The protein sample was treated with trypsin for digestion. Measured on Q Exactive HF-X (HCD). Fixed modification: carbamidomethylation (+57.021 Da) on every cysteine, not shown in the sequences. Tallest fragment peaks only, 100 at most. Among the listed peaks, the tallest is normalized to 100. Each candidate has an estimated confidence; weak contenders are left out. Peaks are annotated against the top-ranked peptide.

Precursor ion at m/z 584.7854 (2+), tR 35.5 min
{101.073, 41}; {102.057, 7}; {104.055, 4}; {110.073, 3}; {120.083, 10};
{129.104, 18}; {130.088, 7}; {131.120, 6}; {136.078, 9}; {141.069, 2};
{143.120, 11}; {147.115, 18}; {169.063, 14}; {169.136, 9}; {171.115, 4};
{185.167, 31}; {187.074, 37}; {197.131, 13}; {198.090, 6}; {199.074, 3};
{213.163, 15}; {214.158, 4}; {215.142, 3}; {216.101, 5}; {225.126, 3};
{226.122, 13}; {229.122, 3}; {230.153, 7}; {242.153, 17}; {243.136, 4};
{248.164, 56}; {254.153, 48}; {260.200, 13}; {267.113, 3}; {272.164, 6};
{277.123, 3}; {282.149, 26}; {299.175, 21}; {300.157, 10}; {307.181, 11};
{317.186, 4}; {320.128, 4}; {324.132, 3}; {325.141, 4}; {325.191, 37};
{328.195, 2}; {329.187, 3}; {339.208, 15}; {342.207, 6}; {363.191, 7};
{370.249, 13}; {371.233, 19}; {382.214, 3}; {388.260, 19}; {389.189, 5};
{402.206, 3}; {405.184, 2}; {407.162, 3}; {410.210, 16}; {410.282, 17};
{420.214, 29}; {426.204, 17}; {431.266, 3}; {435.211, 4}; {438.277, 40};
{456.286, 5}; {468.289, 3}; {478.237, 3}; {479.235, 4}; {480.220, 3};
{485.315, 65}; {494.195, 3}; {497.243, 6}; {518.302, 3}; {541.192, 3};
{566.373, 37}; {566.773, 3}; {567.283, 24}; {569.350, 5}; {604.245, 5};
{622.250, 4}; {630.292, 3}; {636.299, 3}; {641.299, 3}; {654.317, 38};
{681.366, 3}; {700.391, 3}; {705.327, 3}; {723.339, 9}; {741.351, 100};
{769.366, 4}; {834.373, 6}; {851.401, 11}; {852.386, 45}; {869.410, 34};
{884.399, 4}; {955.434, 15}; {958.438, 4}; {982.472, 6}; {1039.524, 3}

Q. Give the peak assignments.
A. [(147.115, "y1"), (248.164, "y2"), (363.191, "y3"), (420.214, "y4"), (567.283, "y5"), (654.317, "y6"), (741.351, "y7"), (869.410, "y8"), (435.211, "y8 2+"), (1039.524, "y10"), (187.074, "b2"), (300.157, "b3"), (129.104, "y1-H2O"), (130.088, "y1-NH3"), (230.153, "y2-H2O"), (402.206, "y4-H2O"), (723.339, "y7-H2O"), (851.401, "y8-H2O"), (852.386, "y8-NH3"), (426.204, "y8-H2O 2+"), (169.063, "b2-H2O"), (282.149, "b3-H2O"), (410.210, "b4-H2O"), (497.243, "b5-H2O"), (102.057, "a1"), (272.164, "a3"), (143.120, "internal GI-CO"), (171.115, "internal GI"), (198.090, "internal QS-H2O"), (214.158, "internal IQ-CO"), (216.101, "internal QS"), (242.153, "internal IQ"), (299.175, "internal GIQ"), (320.128, "internal FGD"), (329.187, "internal IQS"), (407.162, "internal SFGD"), (101.073, "imm(Q)"), (120.083, "imm(F)")]

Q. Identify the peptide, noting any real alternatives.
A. EGIQSSFGDTK
Probability: 0.99
Alternatives: none close

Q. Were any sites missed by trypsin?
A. There are none.

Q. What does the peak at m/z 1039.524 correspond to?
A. mz=1039.524; ion=y10; description=the last 10 residues (GIQSSFGDTK), charge 1+

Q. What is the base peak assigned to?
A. Peak m/z 741.351 -> y7: the last 7 residues (SSFGDTK), charge 1+.

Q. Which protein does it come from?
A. Uncharacterized protein (CKN69_03355, A0A2R7ZR26, Carnobacterium divergens), residues 197 to 207.